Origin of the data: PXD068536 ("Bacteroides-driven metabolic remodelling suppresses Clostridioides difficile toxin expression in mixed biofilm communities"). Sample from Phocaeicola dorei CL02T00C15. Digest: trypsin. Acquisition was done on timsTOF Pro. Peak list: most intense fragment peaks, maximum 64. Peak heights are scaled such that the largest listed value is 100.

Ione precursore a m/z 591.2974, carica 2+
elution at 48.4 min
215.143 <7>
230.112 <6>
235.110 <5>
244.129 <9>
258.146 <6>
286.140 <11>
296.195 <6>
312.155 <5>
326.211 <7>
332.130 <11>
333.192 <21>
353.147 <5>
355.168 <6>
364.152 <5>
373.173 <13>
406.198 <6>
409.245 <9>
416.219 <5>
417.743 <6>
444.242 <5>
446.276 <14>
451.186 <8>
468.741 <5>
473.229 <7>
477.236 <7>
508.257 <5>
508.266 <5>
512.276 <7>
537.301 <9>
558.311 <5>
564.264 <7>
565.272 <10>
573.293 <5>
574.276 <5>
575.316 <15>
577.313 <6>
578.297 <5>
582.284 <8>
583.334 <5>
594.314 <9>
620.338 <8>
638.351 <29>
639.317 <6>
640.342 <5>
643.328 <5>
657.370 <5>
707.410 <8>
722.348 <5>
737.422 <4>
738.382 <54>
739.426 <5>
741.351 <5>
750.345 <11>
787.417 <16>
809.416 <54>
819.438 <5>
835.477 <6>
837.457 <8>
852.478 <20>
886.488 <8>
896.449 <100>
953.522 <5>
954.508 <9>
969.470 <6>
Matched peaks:
- internal AY, 235.110
- a3, 258.146
- b3, 286.140
- y2, 333.192
- internal AYE, 364.152
- b4, 373.173
- internal YEL, 406.198
- y3, 446.276
- internal AYEL, 477.236
- y4, 575.316
- p-H2O++, 582.284
- y5, 738.382
- y6, 809.416
- y7, 896.449
Top candidate: DGLSAYELWK
How sure: 99%
Modifications: none
Elemental formula: C55H80N12O17
Calculated mass: 1180.5764 Da
Share of listed intensity explained: 46%
Cleavages seen: 6 of 9
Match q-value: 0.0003
Order taken from the database: D1-L3, W9-K10